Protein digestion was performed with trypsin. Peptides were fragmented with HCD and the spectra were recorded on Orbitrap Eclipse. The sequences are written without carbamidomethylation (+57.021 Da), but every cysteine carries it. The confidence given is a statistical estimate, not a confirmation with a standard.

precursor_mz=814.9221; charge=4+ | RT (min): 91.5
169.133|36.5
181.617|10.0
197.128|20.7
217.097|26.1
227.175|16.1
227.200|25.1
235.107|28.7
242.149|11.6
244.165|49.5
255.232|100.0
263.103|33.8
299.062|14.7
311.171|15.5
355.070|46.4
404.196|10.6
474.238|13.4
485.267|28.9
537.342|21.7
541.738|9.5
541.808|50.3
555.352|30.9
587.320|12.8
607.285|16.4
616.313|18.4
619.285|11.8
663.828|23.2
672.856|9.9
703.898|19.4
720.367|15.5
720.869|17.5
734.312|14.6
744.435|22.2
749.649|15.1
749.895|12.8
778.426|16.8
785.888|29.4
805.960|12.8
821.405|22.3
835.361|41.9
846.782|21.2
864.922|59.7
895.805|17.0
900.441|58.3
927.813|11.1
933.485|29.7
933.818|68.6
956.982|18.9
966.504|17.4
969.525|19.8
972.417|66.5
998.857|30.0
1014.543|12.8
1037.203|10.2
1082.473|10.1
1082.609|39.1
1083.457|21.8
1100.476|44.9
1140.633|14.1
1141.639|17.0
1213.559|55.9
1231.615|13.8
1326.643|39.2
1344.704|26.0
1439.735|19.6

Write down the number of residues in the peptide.
Length: 29 residues.

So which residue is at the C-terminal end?
K (lysine).

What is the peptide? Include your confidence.
1. FDPVNFVRQGALIASAMILIQHTDQSCPK | 99%

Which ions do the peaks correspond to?
244.17 = y_2, 404.20 = y_3, 619.29 = y_5, 734.31 = y_6, 835.36 = y_7, 972.42 = y_8, 1100.48 = y_9, 1213.56 = y_10, 607.29 = y_10 2+, 1326.64 = y_11, 663.83 = y_11 2+, 1439.74 = y_12, 720.37 = y_12 2+, 785.89 = y_13 2+, 821.41 = y_14 2+, 864.92 = y_15 2+, 900.44 = y_16 2+, 956.98 = y_17 2+, 933.49 = y_25 3+, 966.50 = y_26 3+, 998.86 = y_27 3+, 1037.20 = y_28 3+, 263.10 = b_2, 1231.62 = b_11, 616.31 = b_11 2+, 1344.70 = b_12, 672.86 = b_12 2+, 1082.47 = y_9-H2O, 1083.46 = y_9-NH3, 541.74 = y_9-H2O 2+, 235.11 = a_2, 169.13 = internal PV-CO, 197.13 = internal PV, 227.18 = internal LI, 242.15 = internal IQ, 311.17 = internal PVN, 720.87 = y_12 2+ 13C, 933.82 = y_25 3+ 13C

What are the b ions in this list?
b2, b11 and b12.

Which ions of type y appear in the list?
y2, y3, y5, y6, y7, y8, y9, y10, y11, y12, y13, y14, y15, y16, y17, y25, y26, y27 and y28.